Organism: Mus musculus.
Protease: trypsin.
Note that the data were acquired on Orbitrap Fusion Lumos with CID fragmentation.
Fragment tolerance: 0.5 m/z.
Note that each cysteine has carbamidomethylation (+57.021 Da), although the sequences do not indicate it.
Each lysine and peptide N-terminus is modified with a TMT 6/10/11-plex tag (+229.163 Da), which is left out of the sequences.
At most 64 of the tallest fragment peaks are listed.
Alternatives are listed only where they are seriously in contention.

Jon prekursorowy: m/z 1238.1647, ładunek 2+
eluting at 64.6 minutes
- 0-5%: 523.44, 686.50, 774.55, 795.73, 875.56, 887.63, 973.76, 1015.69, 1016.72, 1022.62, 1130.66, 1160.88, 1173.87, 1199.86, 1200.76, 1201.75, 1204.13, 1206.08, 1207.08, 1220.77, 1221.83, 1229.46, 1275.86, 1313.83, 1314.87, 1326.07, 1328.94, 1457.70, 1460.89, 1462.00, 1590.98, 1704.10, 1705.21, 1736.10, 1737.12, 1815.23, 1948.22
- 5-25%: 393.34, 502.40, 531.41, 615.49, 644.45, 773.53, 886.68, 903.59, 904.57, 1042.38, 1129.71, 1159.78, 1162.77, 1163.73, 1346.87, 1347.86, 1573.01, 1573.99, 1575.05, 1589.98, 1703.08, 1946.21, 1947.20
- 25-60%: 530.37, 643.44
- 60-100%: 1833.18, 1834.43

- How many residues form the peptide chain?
  Peptide length = 16 residues.

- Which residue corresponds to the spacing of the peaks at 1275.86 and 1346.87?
  Observed 71.01, residue mass 71.04, matched to alanine (A).

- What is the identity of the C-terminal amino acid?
  The residue is lysine (K).

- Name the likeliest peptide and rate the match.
  YHLPYPEAIFEISYFK 0.99

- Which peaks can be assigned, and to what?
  {"y_13": 1833.18, "b_3": 643.44, "b_2": 530.37, "y_11": 1573.01, "y_11 M+1": 1573.99, "b_5": 903.59, "b_3 M+1": 644.45, "y_7": 1162.77, "y_15++": 1042.38, "y_4": 773.53, "y_9": 1346.87, "a_3": 615.49, "y_5": 886.68, "y_14 M+1": 1947.20, "b_5 M+1": 904.57, "y_14": 1946.21, "y_7 M+1": 1163.73, "a_2": 502.40, "y_9 M+1": 1347.86, "b_12": 1703.08, "b_11": 1589.98, "b_1": 393.34, "b_7": 1129.71, "b_2 M+1": 531.41, "b_9 M+1": 1314.87, "y_6": 1015.69, "b_9": 1313.83, "a_5": 875.56, "y_3": 686.50, "y_8": 1275.86, "y_5 M+1": 887.63, "y_2": 523.44, "y_4 M+1": 774.55, "b_12 M+1": 1704.10, "b_10": 1460.89, "b_7 M+1": 1130.66, "b_11 M+1": 1590.98, "y_14++": 973.76, "y_12": 1736.10, "b_8": 1200.76, "y_6 M+1": 1016.72, "y_12 M+1": 1737.12, "y_13-H2O": 1815.23, "precursor-H2O++": 1229.46, "y_9-H2O": 1328.94, "b_10 M+1": 1462.00}

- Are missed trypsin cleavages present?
  It has none.

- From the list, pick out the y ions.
  y2, y3, y4, y5, y6, y7, y8, y9, y11, y12, y13, y14 and y15.